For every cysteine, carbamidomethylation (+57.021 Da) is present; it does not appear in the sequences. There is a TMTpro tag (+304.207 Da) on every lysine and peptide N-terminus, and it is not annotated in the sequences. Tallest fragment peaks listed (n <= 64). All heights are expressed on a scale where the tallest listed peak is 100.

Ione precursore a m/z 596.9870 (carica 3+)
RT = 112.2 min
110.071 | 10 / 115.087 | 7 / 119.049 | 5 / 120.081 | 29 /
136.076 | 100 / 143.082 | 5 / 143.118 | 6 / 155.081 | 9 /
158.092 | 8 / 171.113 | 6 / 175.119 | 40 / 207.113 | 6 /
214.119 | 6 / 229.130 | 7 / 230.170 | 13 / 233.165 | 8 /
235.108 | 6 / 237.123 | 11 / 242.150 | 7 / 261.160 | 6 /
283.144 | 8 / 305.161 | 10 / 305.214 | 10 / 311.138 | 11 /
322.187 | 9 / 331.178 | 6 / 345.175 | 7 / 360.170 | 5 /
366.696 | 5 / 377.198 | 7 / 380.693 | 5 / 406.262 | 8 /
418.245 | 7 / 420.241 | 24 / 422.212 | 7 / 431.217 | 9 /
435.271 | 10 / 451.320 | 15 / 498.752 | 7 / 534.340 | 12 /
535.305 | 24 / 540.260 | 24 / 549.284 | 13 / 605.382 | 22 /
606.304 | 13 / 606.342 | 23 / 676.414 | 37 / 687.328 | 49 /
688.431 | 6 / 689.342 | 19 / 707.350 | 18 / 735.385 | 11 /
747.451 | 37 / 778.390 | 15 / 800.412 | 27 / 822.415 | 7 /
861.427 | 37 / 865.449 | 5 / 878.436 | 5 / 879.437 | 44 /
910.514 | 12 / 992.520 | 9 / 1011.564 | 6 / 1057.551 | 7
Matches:
* N[Deamidated]EGTATYAAAVLFR - 99%
Chemical formula: C74[13C]7H126N18[15N]2O25; Theoretical neutral mass: 1787.9379 Da; Mass error: +0.7 ppm; Matched intensity: 63%; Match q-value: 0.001; Observed mass: 1787.939 Da; Order not fixed by the main ion series: none
What each peak is: 115.087 int AA-28; 120.081 F immonium; 136.076 Y immonium; 143.082 int AA; 143.118 int AV-28; 158.092 y1-17; 171.113 int AV; 175.119 y1; 207.113 int YA-28; 214.119 int AAA; 233.165 int LF-28; 235.108 int YA; 242.150 int AAV; 261.160 int LF; 305.161 y2-17; 305.214 tag ion; 322.187 y2; 418.245 y3-17; 420.241 b1; 435.271 y3; 534.340 y4; 549.284 b2; 605.382 y5; 606.304 b3; 676.414 y6; 689.342 b4-18; 707.350 b4; 747.451 y7; 778.390 b5; 861.427 b6-18; 879.437 b6; 910.514 y8; 1011.564 y9

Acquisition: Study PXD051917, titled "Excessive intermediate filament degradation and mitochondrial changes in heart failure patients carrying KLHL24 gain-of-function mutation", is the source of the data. The sample was taken from Homo sapiens. The proteins underwent trypsin digestion. Instrument = Orbitrap Exploris 480; fragmentation = HCD.